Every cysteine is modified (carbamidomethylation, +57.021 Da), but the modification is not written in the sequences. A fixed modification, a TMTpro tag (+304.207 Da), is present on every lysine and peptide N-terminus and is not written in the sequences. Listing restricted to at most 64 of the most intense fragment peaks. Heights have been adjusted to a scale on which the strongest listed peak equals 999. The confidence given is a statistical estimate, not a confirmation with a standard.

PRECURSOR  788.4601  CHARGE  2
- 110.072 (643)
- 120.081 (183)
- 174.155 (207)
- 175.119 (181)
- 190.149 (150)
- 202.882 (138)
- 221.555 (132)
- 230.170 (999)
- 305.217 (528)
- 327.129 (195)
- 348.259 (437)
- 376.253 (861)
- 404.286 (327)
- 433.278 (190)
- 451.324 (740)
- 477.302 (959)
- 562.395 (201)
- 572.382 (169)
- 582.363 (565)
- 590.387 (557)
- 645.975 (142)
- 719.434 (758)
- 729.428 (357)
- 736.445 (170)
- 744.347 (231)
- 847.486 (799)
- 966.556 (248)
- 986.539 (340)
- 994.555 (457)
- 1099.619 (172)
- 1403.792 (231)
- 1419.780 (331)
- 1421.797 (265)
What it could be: {"ATIEQFMK": "near certain, 99%"}
Modifications: only the fixed ones; Chemical formula: C59[13C]14H120N12[15N]4O19S; Monoisotopic mass: 1574.8987 Da; Intensity explained: 65%; Backbone bonds with an ion: 7 of 7; Protein: BAG family molecular chaperone regulator 1 (Bag1, Q60739); Residues: 290-297; Measured neutral mass: 1574.906 Da; Residues whose order the peaks leave open: none
Annotated peaks: 120.081: Imm-F | 305.217: intact tag | 348.259: a1 | 376.253: b1 | 451.324: y1 | 477.302: b2 | 562.395: a3 | 572.382: b3-H2O | 582.363: y2 | 590.387: b3 | 719.434: b4 | 729.428: y3 | 847.486: b5 | 966.556: a6 | 986.539: y5 | 994.555: b6 | 1099.619: y6

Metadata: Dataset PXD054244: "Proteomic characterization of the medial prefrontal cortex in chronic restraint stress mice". Organism: Mus musculus. The sample: material: medial prefrontal cortex. Proteins were subjected to digestion with trypsin. Recorded on Orbitrap Fusion Lumos.